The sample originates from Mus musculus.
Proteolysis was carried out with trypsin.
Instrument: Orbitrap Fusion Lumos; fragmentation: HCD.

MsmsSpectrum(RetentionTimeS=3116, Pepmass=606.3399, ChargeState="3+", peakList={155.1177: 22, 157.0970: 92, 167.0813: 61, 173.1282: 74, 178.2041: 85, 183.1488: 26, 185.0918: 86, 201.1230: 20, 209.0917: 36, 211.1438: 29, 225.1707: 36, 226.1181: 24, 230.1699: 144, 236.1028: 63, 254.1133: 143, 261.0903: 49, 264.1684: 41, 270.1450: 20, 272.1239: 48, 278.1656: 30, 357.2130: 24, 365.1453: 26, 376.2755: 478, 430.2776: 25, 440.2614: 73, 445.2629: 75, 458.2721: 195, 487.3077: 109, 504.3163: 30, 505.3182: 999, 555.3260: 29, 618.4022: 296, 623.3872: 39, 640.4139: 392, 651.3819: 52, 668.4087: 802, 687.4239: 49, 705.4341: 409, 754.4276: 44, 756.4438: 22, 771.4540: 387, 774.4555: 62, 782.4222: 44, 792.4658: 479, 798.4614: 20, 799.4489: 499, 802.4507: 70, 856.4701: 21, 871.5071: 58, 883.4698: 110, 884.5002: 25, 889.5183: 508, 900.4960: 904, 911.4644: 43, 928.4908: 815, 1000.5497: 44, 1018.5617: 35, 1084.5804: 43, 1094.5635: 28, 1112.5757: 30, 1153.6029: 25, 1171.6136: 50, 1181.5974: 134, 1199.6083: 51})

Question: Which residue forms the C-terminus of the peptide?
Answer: It is lysine (K).

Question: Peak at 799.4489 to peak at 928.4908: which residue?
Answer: The peaks are 129.0419 apart, matching glutamate (E) with residue mass 129.0426.

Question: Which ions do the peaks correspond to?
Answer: 376.2755 [y1+] | 505.3182 [y2+] | 618.4022 [y3+] | 705.4341 [y4+] | 792.4658 [y5+] | 889.5183 [y6+] | 445.2629 [y6++] | 1018.5617 [y7+] | 458.2721 [b4+] | 555.3260 [b5+] | 278.1656 [b5++] | 668.4087 [b6+] | 799.4489 [b7+] | 928.4908 [b8+] | 1112.5757 [b10+] | 1199.6083 [b11+] | 487.3077 [y2-H2O+] | 687.4239 [y4-H2O+] | 774.4555 [y5-H2O+] | 871.5071 [y6-H2O+] | 1000.5497 [y7-H2O+] | 440.2614 [b4-H2O+] | 651.3819 [b6-NH3+] | 782.4222 [b7-NH3+] | 911.4644 [b8-NH3+] | 1094.5635 [b10-H2O+] | 1181.5974 [b11-H2O+] | 430.2776 [a4+] | 640.4139 [a6+] | 771.4540 [a7+] | 900.4960 [a8+] | 1084.5804 [a10+] | 1171.6136 [a11+] | 157.0970 [int(SP-CO)] | 167.0813 [int(SP-H2O)] | 173.1282 [int(SI-CO)] | 183.1488 [int(PL-CO)] | 185.0918 [int(SP)] | 201.1230 [int(SI)] | 211.1438 [int(PL)] | 254.1133 [int(PSS-H2O)] | 261.0903 [int(ME)] | 272.1239 [int(PSS)] | 230.1699 [whole tag]

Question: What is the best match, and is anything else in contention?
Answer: RITSPLMEPSSIEK(+229.16) (prob. 99%)

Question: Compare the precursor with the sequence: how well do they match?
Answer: Calculated m/z 606.3395 implies an error of +0.6 ppm.

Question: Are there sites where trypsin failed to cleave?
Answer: The enzyme failed to cut after R1, giving a count of 1.

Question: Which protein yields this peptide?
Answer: Proteasome subunit alpha type-5 (Psma5, Q9Z2U1), residues 53 to 66.